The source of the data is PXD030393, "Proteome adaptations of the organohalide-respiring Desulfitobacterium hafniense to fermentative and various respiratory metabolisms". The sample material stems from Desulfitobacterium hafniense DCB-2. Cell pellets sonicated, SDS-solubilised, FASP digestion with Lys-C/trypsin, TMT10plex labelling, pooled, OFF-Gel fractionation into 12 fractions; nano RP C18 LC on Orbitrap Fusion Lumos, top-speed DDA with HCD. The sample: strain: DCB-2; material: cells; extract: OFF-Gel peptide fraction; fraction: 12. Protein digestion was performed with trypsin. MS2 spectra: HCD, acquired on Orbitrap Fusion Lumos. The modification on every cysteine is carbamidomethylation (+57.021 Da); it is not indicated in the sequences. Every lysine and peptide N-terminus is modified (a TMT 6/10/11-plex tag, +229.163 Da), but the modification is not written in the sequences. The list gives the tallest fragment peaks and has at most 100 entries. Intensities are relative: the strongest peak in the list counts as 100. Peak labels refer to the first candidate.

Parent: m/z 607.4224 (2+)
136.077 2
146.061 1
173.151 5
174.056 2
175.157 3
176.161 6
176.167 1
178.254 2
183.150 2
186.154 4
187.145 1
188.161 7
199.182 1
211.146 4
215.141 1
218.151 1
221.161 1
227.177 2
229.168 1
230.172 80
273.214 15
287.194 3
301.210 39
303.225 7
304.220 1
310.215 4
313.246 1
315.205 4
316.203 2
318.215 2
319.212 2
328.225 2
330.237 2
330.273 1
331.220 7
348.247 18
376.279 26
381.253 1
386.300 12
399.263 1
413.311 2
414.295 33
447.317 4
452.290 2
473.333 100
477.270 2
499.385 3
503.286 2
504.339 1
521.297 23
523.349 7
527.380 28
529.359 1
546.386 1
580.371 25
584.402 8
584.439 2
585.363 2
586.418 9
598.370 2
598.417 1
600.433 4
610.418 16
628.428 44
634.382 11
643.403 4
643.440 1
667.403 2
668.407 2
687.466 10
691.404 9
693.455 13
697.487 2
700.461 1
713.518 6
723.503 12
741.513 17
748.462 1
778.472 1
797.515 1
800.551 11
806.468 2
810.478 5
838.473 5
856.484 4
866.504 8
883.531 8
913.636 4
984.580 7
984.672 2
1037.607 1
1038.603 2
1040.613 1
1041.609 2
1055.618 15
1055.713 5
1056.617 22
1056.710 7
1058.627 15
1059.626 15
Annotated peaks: 376.279 -> y1, 473.333 -> y2, 586.418 -> y3, 687.466 -> y4, 800.551 -> y5, 913.636 -> y6, 301.210 -> b1, 414.295 -> b2, 527.380 -> b3, 628.428 -> b4, 741.513 -> b5, 610.418 -> b4-H2O, 723.503 -> b5-H2O, 273.214 -> a1, 386.300 -> a2, 499.385 -> a3, 600.433 -> a4, 713.518 -> a5, 598.417 -> precursor-H2O++, 183.150 -> internal IP-CO, 187.145 -> internal LT-CO, 199.182 -> internal IL-CO, 211.146 -> internal IP, 215.141 -> internal LT, 227.177 -> internal IL, 310.215 -> internal ILT-H2O, 328.225 -> internal ILT, 230.172 -> intact tag
Proposed peptide: AILTIPK
Assignment confidence: 99%
Modified residues: only the fixed ones; Bond coverage: 6 of 6; Measured neutral mass: 1212.830 Da; Stretches of unproven order: none